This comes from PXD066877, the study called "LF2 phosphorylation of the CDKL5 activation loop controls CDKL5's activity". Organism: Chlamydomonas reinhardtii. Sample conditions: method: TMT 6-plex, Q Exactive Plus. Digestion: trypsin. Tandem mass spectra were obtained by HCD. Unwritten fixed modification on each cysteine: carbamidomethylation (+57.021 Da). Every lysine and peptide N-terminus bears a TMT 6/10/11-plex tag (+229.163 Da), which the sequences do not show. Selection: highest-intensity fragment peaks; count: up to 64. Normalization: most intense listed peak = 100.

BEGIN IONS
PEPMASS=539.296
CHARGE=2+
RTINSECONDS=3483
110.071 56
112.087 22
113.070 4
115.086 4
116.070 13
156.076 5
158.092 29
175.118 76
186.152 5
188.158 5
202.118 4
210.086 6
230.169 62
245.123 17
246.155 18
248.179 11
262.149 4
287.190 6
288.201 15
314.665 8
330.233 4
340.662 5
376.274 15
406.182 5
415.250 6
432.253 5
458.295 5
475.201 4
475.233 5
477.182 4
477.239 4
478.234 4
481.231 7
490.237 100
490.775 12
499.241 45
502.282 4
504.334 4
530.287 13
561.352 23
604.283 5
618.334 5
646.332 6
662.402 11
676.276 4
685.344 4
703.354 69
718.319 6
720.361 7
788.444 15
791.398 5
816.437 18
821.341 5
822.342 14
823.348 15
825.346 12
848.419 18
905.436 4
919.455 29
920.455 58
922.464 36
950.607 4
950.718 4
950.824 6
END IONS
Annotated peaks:
175.12	y1 +R
262.15	y2 +S
432.25	y4 +GL
720.36	y8
791.40	y9 +A
287.19	b1 +G
415.25	b3 +AG
502.28	b4 +S
646.33	b6 +GS
703.35	b7 +G
816.44	b8 +L
158.09	y1-NH3
245.12	y2-NH3
685.34	b7-H2O
330.23	a2
618.33	a6
788.44	a8
530.29	p-H2O^2+
112.09	imm. R-NH3
230.17	whole tag
Matches: {"GAGSGSGLSR": "99%"}
Elemental formula: C40[13C]4H77N14[15N]O16
Monoisotopic mass: 1076.5777 Da
Intensity explained: 37%
Bonds covered: 8 of 9